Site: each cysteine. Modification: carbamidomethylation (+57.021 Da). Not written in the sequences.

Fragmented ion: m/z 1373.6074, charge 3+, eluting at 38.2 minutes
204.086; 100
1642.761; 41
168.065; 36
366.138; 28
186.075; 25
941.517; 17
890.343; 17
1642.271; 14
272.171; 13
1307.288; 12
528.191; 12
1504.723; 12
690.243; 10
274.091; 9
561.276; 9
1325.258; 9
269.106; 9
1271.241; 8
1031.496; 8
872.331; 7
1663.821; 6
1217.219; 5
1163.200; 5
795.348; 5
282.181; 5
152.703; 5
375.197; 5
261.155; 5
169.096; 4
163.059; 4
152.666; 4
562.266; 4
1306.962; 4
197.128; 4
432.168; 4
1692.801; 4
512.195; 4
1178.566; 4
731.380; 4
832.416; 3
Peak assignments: no assignments
Candidate: unassigned
Neutral mass: 4117.800 Da

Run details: Protein cleavage by trypsin. Fragmentation was done with HCD.